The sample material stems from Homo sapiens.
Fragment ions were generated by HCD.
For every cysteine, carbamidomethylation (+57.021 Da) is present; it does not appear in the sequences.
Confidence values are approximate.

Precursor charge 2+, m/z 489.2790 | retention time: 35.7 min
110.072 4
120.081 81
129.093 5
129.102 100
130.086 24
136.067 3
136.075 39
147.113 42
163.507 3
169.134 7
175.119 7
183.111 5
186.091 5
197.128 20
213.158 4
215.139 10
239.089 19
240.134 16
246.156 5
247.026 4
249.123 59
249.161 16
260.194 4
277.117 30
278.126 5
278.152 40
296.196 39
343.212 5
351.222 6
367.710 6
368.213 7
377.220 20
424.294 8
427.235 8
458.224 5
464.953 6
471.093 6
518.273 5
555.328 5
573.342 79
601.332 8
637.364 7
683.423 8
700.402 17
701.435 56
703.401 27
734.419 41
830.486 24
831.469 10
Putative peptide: FEKPVVMK
ID confidence: 0.99
Elemental formula: C46H76N10O11S | Precursor error: +1.9 ppm | Explained intensity: 70% | From protein: Origin recognition complex subunit 4 (ORC4, O43929) | Species: Homo sapiens | Neutral mass: 976.543 Da
Annotation: [(147.113, "y1"), (278.152, "y2"), (377.220, "y3"), (573.342, "y5"), (701.435, "y6"), (351.222, "y6++"), (830.486, "y7"), (277.117, "b2"), (601.332, "b5"), (700.402, "b6"), (129.102, "y1-H2O"), (130.086, "y1-NH3"), (249.123, "a2"), (169.134, "int(PV-CO)"), (197.128, "int(PV)"), (296.196, "int(PVV)"), (424.294, "int(KPVV)"), (427.235, "int(PVVM)"), (120.081, "imm. F")]